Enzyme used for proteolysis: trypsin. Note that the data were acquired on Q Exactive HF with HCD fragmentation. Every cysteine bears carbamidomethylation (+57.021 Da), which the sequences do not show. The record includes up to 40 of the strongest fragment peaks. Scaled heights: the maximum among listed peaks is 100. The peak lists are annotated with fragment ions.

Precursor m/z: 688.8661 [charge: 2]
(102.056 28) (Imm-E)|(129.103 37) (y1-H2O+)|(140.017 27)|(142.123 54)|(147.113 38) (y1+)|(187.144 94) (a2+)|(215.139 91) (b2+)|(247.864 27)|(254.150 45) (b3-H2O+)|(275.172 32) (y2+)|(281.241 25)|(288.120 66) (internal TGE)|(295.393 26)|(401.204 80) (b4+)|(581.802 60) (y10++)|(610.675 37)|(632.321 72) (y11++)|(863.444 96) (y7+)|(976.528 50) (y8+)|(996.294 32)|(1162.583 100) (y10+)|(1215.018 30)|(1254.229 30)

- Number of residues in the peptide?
  Number of residues: 12.

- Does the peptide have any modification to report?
  Nope.

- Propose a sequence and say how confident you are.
  ITGEITTKEEQK - 0.99

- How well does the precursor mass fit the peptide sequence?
  From the calculated m/z, 688.8670, an error of -1.3 ppm follows.

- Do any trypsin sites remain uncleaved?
  1 found, after K8.